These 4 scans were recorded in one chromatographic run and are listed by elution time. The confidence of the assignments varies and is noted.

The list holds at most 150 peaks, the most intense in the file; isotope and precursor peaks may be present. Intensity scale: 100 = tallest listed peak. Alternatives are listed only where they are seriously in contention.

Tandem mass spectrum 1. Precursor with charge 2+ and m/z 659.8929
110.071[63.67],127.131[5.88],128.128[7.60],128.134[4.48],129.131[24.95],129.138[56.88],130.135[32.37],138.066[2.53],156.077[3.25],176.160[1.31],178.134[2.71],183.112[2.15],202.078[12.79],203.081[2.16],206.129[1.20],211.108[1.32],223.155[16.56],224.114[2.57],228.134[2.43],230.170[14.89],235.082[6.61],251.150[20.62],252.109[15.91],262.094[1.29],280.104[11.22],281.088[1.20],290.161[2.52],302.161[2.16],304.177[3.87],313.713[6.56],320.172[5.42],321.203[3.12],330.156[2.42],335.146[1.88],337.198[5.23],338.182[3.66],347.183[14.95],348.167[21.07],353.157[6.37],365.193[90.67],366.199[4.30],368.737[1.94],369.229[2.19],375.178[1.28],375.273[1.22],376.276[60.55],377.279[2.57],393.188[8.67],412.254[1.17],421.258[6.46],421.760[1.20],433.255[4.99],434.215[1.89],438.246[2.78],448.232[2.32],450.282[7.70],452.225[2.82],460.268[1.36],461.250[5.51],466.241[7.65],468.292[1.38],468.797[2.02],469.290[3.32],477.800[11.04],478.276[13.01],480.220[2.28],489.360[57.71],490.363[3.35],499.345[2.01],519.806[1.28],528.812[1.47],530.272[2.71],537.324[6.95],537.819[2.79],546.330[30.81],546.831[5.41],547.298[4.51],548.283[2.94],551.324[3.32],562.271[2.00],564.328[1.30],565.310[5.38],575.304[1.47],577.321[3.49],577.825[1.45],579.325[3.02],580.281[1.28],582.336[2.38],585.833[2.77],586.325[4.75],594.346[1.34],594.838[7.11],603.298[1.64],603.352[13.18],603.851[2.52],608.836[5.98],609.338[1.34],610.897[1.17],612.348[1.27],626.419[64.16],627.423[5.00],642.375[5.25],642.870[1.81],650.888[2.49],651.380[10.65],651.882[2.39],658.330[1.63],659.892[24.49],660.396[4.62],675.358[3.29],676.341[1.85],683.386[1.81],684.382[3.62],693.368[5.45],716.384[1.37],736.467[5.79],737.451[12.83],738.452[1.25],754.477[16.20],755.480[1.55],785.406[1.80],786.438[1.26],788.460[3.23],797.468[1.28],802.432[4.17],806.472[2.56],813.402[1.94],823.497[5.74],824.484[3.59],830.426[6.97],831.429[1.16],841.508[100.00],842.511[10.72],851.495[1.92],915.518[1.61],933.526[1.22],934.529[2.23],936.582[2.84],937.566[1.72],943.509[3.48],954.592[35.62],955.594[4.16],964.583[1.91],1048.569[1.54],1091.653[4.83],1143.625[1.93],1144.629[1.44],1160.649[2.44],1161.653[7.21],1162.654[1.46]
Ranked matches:
* INHLSQHLK(tmt) (prob. 0.99)
Modifications: a TMT 6/10/11-plex tag on K9
Precursor mass error: -0.6 ppm
Observed mass: 1317.771 Da
Peaks accounted for:
110.071	H immonium
127.131	tag reporter
128.128	tag reporter
128.134	tag reporter
129.131	tag reporter
129.138	tag reporter
130.135	tag reporter
211.108	b2-NH3
223.155	int. HL-CO
224.114	int. NH-CO
228.134	b2
230.170	intact tag
251.150	int. HL
252.109	int. NH
335.146	int. SQH-H2O
337.198	a3
338.182	b6-H2O²⁺
348.167	b3-NH3
353.157	int. SQH
365.193	b3
366.199	b3 isotope
369.229	y4-NH3²⁺
376.276	y1
377.279	y1 isotope
412.254	y5-H2O²⁺
421.258	y5²⁺
421.760	y5²⁺ isotope
450.282	a4
452.225	int. NHLS
460.268	b4-H2O
461.250	b4-NH3
466.241	int. HLSQ
468.797	y6-H2O²⁺
469.290	y6-NH3²⁺
477.800	y6²⁺
478.276	b4
489.360	y2
490.363	y2 isotope
537.324	y7-H2O²⁺
537.819	y7-NH3²⁺
546.330	y7²⁺
546.831	y7²⁺ isotope
547.298	b5-H2O
548.283	b5-NH3
565.310	b5
594.346	y8-H2O²⁺
594.838	y8-NH3²⁺
603.352	y8²⁺
603.851	y8²⁺ isotope
626.419	y3
627.423	y3 isotope
650.888	prec-H2O²⁺
651.380	prec-NH3²⁺
651.882	prec-NH3²⁺ isotope
659.892	prec²⁺
660.396	prec²⁺ isotope
675.358	b6-H2O
676.341	b6-NH3
693.368	b6
736.467	y4-H2O
737.451	y4-NH3
738.452	y4-NH3 isotope
754.477	y4
755.480	y4 isotope
802.432	a7
813.402	b7-NH3
823.497	y5-H2O
824.484	y5-NH3
830.426	b7
831.429	b7 isotope
841.508	y5
842.511	y5 isotope
915.518	a8
936.582	y6-H2O
937.566	y6-NH3
943.509	b8
954.592	y6
955.594	y6 isotope
1091.653	y7

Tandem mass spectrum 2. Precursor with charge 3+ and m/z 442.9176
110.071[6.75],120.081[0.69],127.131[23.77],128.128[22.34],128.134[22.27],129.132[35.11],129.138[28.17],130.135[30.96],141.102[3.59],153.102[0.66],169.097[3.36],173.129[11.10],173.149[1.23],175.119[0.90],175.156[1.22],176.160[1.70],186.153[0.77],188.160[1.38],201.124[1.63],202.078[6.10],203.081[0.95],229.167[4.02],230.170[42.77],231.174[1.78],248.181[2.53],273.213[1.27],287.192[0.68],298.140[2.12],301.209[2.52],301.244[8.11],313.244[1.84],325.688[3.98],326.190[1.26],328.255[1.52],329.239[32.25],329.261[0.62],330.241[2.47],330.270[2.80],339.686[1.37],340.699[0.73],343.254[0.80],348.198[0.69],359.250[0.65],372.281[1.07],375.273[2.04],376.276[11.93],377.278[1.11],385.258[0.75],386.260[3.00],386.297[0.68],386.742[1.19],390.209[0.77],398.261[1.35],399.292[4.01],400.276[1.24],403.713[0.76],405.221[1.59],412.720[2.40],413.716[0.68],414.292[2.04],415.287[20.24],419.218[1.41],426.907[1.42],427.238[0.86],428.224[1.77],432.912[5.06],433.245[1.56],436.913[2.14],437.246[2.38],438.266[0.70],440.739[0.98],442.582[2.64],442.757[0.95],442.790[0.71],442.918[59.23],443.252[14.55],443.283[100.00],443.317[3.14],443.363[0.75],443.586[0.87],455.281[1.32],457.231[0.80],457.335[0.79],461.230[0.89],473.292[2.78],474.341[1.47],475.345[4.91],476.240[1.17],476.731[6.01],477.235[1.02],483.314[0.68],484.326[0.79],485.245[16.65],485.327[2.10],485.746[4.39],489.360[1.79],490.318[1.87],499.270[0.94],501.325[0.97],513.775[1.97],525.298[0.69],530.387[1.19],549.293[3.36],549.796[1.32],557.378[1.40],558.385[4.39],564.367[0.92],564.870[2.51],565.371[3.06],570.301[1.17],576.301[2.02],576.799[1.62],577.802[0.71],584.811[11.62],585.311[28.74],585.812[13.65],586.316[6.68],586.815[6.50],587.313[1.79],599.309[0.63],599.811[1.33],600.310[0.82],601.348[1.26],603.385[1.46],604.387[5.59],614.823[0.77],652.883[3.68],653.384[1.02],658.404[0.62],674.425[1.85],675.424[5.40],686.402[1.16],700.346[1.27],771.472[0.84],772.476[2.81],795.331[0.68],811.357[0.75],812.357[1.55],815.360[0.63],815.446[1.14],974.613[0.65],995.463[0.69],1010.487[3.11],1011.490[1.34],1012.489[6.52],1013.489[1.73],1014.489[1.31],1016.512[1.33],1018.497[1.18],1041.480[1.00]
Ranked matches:
* (tmt)-AISGQENK(tmt) + a sodium ion in place of a proton (+21.982 Da) (site open) (prob. 0.40)
Observed mass: 1325.731 Da
Peaks accounted for:
127.131	tag reporter
128.128	tag reporter
128.134	tag reporter
129.132	tag reporter
129.138	tag reporter
130.135	tag reporter
230.170	intact tag
231.174	intact tag isotope
273.213	a1
301.209	b1
359.250	y1-NH3
376.276	y1
377.278	y1 isotope
386.297	a2
413.716	y5²⁺
414.292	b2
436.913	prec-H2O³⁺
437.246	prec-NH3³⁺
442.918	prec³⁺
443.252	prec³⁺ isotope
457.231	y6²⁺
473.292	y2-NH3
483.314	b3-H2O
490.318	y2
501.325	b3
513.775	y7²⁺
686.402	b5

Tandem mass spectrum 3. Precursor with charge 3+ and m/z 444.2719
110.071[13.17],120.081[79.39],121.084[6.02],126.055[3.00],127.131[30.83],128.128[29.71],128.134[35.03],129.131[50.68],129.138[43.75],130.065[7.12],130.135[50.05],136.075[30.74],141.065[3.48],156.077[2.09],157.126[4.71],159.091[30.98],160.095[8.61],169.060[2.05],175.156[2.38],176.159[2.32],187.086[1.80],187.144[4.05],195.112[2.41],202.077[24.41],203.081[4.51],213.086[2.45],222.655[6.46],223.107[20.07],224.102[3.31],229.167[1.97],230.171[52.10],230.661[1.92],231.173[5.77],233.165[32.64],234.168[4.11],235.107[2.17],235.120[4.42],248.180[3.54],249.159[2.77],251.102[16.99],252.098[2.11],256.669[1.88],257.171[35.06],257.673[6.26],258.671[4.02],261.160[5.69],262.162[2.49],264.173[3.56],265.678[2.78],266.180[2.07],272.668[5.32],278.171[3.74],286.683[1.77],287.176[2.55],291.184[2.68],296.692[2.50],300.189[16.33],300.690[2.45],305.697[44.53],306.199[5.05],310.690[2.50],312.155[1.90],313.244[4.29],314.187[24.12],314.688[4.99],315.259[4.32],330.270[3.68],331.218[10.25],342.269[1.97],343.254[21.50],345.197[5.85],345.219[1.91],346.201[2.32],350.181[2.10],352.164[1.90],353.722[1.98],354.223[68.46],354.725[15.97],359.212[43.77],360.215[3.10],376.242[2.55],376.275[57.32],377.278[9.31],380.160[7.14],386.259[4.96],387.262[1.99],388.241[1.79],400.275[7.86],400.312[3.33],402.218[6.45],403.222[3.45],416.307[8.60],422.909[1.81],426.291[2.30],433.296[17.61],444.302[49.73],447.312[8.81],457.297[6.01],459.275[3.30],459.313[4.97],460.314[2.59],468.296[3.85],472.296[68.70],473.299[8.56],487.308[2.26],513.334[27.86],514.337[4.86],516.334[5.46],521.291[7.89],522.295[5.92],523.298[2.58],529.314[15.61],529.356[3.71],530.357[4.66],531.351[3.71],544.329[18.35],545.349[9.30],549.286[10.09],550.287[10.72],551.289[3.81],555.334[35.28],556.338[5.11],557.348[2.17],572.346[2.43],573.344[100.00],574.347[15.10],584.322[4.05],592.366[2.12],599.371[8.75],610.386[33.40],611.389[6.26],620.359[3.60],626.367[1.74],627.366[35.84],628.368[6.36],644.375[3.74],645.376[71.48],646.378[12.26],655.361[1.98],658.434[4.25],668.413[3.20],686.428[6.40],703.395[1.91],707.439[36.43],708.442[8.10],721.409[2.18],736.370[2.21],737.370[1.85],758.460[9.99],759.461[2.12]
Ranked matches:
* (tmt)-EITIET(-h2o)GK(tmt) (prob. 0.85)
Modifications: a TMT 6/10/11-plex tag on the N-terminus, dehydration on T6 and a TMT 6/10/11-plex tag on K8
Precursor mass error: +2.2 ppm
Observed mass: 1329.794 Da
Peaks accounted for:
127.131	tag reporter
128.128	tag reporter
128.134	tag reporter
129.131	tag reporter
129.138	tag reporter
130.135	tag reporter
230.171	intact tag
231.173	intact tag isotope
258.671	y3²⁺
287.176	y6³⁺
314.187	y4-H2O²⁺
314.688	y4-H2O²⁺ isotope
331.218	a1
359.212	b1
360.215	b1 isotope
376.275	y1
377.278	y1 isotope
433.296	y2
472.296	b2
473.299	b2 isotope
516.334	y3
545.349	a3
555.334	b3-H2O
556.338	b3-H2O isotope
573.344	b3
574.347	b3 isotope
627.366	y4-H2O
628.368	y4-H2O isotope
645.376	y4
646.378	y4 isotope
658.434	a4
668.413	b4-H2O
686.428	b4
758.460	y5
759.461	y5 isotope

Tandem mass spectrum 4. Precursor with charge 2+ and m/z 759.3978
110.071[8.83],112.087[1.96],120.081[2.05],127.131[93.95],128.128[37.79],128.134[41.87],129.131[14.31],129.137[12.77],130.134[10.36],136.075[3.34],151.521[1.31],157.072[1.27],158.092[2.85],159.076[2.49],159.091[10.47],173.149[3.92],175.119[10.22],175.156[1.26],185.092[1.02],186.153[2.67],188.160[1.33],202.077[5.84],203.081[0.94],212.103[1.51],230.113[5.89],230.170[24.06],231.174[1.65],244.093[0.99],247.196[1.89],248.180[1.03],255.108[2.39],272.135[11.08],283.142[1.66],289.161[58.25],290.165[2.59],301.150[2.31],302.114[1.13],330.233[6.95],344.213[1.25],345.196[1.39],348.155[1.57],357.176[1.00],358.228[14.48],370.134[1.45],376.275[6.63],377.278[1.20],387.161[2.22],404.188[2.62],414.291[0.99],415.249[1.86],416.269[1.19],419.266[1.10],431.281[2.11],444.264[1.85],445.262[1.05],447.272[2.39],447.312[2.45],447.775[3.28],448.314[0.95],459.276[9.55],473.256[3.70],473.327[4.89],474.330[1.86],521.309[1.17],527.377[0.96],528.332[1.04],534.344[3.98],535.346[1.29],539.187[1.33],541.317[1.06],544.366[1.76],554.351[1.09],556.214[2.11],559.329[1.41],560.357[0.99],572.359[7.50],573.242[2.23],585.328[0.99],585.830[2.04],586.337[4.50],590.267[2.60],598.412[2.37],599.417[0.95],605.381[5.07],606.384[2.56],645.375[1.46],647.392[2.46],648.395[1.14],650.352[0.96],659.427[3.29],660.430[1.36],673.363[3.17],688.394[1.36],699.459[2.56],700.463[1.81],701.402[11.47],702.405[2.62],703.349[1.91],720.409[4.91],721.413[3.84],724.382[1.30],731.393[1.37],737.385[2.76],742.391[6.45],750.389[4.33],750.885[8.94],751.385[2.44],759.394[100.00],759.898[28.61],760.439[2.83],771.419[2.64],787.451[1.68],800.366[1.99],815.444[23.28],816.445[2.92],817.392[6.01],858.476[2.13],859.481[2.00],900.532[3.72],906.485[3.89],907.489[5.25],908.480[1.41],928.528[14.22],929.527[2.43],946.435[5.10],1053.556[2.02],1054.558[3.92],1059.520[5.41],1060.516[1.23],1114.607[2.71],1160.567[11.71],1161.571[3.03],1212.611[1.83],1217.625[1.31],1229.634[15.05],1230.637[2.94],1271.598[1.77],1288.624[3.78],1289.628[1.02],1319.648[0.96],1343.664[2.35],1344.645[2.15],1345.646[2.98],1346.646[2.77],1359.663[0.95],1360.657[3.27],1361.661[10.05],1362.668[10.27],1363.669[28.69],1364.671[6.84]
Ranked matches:
* (tmt)-QTIENIWDNR (prob. 0.99)
Modifications: a TMT 6/10/11-plex tag on the N-terminus
Precursor mass error: -1.7 ppm
Observed mass: 1516.781 Da
Peaks accounted for:
112.087	R-NH3 immonium
127.131	tag reporter
128.128	tag reporter
128.134	tag reporter
129.131	tag reporter
129.137	tag reporter
130.134	tag reporter
158.092	y1-NH3
159.091	W immonium
175.119	y1
230.170	intact tag
231.174	intact tag isotope
244.093	int. EN
272.135	y2-NH3
289.161	y2
290.165	y2 isotope
302.114	int. WD
330.233	a1
357.176	int. IEN
358.228	b1
387.161	y3-NH3
404.188	y3
431.281	a2
459.276	b2
544.366	a3
554.351	b3-H2O
572.359	b3
573.242	y4-NH3
590.267	y4
701.402	b4
702.405	b4 isotope
703.349	y5
750.389	prec-H2O²⁺
750.885	prec-NH3²⁺
751.385	prec-NH3²⁺ isotope
759.394	prec²⁺
759.898	prec²⁺ isotope
787.451	a5
800.366	y6-NH3
815.444	b5
816.445	b5 isotope
817.392	y6
900.532	a6
928.528	b6
929.527	b6 isotope
946.435	y7
1059.520	y8
1060.516	y8 isotope
1114.607	b7
1160.567	y9
1161.571	y9 isotope
1212.611	b8-NH3
1229.634	b8
1230.637	b8 isotope

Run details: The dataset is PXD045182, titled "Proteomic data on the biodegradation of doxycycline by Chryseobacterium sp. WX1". Sample: Chryseobacterium sp. P567. Recorded for this sample: strain: WX1; material: cells; time: 24 h; medium: doxycycline degradation medium. Proteins were proteolysed with trypsin. Setup: Orbitrap Exploris 480, HCD.